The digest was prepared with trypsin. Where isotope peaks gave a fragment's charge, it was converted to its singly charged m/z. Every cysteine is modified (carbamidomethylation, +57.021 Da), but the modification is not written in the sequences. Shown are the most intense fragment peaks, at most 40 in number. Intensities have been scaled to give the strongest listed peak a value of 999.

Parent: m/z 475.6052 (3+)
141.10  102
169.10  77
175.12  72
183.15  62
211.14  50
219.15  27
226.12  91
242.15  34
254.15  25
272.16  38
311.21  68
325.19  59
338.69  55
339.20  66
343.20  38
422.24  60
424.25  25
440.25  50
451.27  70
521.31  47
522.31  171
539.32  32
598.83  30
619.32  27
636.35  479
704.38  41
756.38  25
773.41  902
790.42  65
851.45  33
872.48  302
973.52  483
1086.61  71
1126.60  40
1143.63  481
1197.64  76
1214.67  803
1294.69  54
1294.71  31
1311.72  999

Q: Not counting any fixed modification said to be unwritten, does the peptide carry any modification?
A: No modification to report.

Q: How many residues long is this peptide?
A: 13 residues in total.

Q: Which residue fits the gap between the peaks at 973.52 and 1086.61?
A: The spacing of 113.09 matches leucine or isoleucine (L/I), whose residue mass is 113.08.

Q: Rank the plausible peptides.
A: LPAGLTVHNAYIR
Estimated confidence: 99%

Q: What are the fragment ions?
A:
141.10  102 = internal-PA-CO
169.10  77 = internal-PA
175.12  72 = y1
183.15  62 = a2
211.14  50 = b2
219.15  27 = unknown
226.12  91 = internal-PAG
242.15  34 = internal-AGL
254.15  25 = internal-GLT-H2O
272.16  38 = internal-GLT
311.21  68 = a4
325.19  59 = unknown
338.69  55 = unknown
339.20  66 = b4
343.20  38 = internal-AGLT
422.24  60 = unknown
424.25  25 = unknown
440.25  50 = internal-PAGLT
451.27  70 = y3
521.31  47 = unknown
522.31  171 = y4
539.32  32 = internal-PAGLTV
598.83  30 = y11-H2O(2+)
619.32  27 = y5-NH3
636.35  479 = y5
704.38  41 = unknown
756.38  25 = y6-NH3
773.41  902 = y6
790.42  65 = unknown
851.45  33 = unknown
872.48  302 = y7
973.52  483 = y8
1086.61  71 = y9
1126.60  40 = y10-NH3
1143.63  481 = y10
1197.64  76 = y11-NH3
1214.67  803 = y11
1294.69  54 = y12-NH3
1294.71  31 = unknown
1311.72  999 = y12

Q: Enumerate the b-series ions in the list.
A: b2 and b4.

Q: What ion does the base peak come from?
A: At m/z 1311.72 the ion is y12, which denotes the last 12 residues (PAGLTVHNAYIR), charge 1+.

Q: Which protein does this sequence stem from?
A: Cyclin-dependent kinase 1 (LOC113503045, A0A7E5WIV3, Trichoplusia ni), residues 292 to 304.